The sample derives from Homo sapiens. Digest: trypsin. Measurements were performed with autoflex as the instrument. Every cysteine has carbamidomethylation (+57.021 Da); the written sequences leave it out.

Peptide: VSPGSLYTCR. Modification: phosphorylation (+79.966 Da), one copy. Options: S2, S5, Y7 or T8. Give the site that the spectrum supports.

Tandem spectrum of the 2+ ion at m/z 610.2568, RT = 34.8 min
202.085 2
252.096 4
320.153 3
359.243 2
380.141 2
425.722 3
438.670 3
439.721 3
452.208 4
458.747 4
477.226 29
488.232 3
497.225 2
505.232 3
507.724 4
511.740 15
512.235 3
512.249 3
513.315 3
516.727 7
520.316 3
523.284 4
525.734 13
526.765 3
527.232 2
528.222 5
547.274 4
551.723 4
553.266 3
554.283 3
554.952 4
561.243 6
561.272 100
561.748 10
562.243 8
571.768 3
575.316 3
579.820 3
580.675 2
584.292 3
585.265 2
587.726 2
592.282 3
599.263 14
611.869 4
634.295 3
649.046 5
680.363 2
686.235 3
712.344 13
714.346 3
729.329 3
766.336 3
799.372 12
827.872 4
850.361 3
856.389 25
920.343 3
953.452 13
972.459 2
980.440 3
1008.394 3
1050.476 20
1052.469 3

It sits on S2: VS[+79.9663]PGSLYTCR. S2, not S5, is consistent with y(8)++ at 477.226, y(7) at 856.389 and y(8) at 953.452. Judged by y(8)++ at 477.226, y(4) at 599.263 and y(7) at 856.389, the fit is to S2 and not to Y7. ion(s): y(8)++ at 477.226, y(4) at 599.263 and y(7) at 856.389 | fits: S2 | does not fit: T8.

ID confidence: 99%
What each peak is: y(8)++ 477.226, y(9)-H3PO4++ 511.740, b(6)-H3PO4 523.284, y(9)-H2O++ 551.723, precursor-H3PO4++ 561.272, y(4) 599.263, y(5) 712.344, y(6) 799.372, y(7) 856.389, y(8) 953.452